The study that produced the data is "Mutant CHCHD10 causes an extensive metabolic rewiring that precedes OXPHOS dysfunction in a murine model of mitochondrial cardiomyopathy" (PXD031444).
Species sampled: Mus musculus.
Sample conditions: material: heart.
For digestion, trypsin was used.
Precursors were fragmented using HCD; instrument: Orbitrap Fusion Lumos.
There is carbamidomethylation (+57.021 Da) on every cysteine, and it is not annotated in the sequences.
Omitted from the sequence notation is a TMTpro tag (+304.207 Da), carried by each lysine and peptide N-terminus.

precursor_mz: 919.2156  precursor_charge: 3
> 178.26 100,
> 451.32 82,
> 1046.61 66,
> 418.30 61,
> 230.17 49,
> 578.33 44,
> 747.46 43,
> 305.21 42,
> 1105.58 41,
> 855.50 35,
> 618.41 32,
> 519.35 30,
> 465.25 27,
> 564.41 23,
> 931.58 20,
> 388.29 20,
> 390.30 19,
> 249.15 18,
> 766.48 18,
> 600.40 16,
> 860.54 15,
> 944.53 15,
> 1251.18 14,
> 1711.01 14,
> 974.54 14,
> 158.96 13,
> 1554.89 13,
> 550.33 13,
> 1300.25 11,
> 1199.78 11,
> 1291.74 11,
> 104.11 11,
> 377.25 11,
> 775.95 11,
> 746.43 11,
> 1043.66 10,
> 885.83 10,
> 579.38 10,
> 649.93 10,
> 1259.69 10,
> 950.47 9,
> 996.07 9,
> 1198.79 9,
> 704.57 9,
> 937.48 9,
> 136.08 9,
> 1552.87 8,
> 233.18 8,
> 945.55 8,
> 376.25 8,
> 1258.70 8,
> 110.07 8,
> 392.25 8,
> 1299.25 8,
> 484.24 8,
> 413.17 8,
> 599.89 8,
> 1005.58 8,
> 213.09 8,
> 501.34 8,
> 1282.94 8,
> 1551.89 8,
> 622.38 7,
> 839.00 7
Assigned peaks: 451.32 (y1 +K) | 564.41 (y2 +L) | 766.48 (y3 +W(+15.99)) | 1198.79 (y4 +K) | 599.89 (y4 2+) | 855.50 (y9 2+) | 746.43 (y14 3+) | 418.30 (b1 +L) | 519.35 (b2 +T) | 618.41 (b3 +V) | 747.46 (b4 +E) | 860.54 (b5 +L) | 931.58 (b6 +A) | 1046.61 (b7 +D) | 1258.70 (b9 +PD) | 996.07 (y12-H2O 2+) | 501.34 (b2-H2O) | 600.40 (b3-H2O) | 390.30 (a1) | 213.09 (int(DP)) | 413.17 (int(PDAE)) | 944.53 (int(PDAEVK)) | 305.21 (intact tag)
Candidate: LTVELADPDAEVKW(+15.99)LK
Posterior probability: 0.90
Calculated monoisotopic mass: 2754.5989 Da
Explained intensity: 48%
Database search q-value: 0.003
Species: Mus musculus
Stretches of unproven order: P8-D9, A10-V12